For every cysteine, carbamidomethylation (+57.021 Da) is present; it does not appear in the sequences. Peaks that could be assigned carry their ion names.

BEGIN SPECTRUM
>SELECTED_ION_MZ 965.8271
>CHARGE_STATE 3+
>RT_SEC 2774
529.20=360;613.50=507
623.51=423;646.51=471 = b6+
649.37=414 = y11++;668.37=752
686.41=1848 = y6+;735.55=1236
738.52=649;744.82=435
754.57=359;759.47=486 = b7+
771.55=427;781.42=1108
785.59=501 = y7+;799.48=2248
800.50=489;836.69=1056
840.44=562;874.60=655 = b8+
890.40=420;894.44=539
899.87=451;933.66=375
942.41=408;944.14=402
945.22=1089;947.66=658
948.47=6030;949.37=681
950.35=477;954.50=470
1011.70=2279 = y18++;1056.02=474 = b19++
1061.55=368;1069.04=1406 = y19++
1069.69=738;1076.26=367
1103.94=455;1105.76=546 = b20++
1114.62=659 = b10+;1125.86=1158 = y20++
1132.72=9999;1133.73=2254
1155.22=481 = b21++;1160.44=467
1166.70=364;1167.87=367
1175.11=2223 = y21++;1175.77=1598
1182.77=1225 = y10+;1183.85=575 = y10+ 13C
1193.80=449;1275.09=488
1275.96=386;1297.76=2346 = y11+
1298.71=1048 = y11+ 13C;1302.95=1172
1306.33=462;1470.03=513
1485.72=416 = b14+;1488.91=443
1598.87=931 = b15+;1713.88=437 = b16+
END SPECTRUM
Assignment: AFQTVVLDPE[+14.0157]GDAQIDPNWVVLNQGR (prob. 35%)
Observed mass: 2894.459 Da

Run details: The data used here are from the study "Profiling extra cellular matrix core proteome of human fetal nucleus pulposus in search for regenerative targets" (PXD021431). The specimen is from Homo sapiens. The sample: material: nucleus pulposus tissue; extract: total protein (RIPA and 2% SDS), SDS-PAGE pre-fractionated. Digestion of the proteins employed trypsin. Measured on LTQ Orbitrap Velos (CID). Fragment tolerance: 0.5 m/z.